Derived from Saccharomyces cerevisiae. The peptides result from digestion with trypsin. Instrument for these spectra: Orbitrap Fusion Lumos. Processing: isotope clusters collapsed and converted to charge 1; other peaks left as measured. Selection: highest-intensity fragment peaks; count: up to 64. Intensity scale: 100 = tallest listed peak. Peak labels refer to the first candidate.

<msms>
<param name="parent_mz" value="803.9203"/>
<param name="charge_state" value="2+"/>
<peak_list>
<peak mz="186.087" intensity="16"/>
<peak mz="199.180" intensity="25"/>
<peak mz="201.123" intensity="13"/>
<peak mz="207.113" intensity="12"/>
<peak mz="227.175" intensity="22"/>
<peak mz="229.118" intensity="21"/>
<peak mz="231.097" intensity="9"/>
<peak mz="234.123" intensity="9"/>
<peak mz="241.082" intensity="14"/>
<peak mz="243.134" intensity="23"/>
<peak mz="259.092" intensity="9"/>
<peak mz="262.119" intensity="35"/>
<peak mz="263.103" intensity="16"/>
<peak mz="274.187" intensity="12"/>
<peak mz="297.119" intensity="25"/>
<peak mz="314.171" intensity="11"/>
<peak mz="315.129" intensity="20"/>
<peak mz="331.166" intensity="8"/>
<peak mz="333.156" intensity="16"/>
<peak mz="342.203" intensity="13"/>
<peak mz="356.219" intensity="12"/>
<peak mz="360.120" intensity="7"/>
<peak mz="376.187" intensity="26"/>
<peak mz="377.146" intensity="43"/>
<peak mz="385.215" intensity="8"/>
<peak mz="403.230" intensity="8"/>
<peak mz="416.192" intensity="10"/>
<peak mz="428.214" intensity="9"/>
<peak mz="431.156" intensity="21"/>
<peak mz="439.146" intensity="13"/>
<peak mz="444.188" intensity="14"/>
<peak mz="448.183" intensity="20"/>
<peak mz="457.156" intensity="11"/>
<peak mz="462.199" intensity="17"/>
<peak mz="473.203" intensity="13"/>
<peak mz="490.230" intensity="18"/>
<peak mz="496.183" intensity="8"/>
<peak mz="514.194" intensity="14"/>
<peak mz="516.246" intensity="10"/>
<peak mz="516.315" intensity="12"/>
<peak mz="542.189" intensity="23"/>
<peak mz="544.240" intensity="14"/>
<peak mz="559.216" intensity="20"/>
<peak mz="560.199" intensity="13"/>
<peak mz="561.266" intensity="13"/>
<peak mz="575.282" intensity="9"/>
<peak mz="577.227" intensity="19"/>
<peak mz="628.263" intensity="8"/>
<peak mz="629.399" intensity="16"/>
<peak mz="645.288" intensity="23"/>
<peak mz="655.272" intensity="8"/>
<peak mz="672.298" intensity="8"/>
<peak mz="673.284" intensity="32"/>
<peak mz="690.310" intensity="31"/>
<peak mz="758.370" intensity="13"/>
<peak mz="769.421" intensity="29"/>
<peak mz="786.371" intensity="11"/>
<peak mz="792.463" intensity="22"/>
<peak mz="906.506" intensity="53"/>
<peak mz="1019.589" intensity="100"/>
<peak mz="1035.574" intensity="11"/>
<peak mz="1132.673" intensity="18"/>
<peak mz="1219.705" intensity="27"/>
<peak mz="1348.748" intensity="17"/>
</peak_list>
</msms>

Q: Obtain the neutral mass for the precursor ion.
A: That works out to 1605.826 Da: (m/z − 1.00728) × 2.

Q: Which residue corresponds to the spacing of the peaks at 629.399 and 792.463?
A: The residue matching the gap of 163.064 is tyrosine (Y), residue mass 163.063.

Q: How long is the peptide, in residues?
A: The peptide has 13 residues.

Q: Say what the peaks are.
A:
1019.589: y8
906.506: y7
1219.705: y10
792.463: y6
1132.673: y9
1348.748: y11
629.399: y5
241.082: b2-H2O
342.203: internal-LEV
274.187: y2
516.315: y4
356.219: internal-LLE
457.156: b4-H2O
231.097: a2
259.092: b2
385.215: y3-H2O
403.230: y3

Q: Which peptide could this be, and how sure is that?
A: EEESILNYLLEVR
Chance of being right: 0.99